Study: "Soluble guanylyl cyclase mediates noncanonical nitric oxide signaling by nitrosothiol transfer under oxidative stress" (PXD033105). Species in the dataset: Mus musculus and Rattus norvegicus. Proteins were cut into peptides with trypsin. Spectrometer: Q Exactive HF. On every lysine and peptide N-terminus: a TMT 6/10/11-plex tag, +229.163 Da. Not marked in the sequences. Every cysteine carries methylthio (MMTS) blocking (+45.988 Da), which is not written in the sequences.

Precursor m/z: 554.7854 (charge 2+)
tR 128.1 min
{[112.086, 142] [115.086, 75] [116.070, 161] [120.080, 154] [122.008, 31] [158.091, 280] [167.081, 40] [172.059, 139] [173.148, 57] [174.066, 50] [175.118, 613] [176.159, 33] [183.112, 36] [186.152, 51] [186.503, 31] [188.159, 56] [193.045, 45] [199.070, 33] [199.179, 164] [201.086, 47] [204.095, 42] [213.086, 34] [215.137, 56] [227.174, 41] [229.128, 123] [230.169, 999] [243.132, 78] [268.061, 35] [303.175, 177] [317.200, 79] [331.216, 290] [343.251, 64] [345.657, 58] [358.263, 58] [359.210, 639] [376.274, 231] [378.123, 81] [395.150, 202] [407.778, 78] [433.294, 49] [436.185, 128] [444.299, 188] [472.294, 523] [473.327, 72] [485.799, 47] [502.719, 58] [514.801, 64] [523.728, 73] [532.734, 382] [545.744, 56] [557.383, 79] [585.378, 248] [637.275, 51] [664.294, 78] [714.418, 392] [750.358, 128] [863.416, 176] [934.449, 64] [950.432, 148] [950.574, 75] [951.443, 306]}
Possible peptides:
- ELIECAR: 0.95
Modifications: only the fixed ones | Formula: C43[13C]4H82N11[15N]O14S2 | Precursor mass error: -5.1 ppm | Share of listed intensity explained: 62% | Bonds covered: 6 of 6
Marked peaks: y1 +R (175.118), y3 +CA (395.150), y5 +IE (637.275), y6 +L (750.358), b1 +E (359.210), b2 +L (472.294), b3 +I (585.378), b4 +E (714.418), b5 +C (863.416), b6 +A (934.449), y1-NH3 (158.091), y2-NH3 (229.128), y3-NH3 (378.123), a1 (331.216), a2 (444.299), a3 (557.383), internal-LI-CO (199.179), internal-IE-CO (215.137), internal-LI (227.174), internal-IE (243.132), immonium R-NH3 (112.086), tag ion (230.169)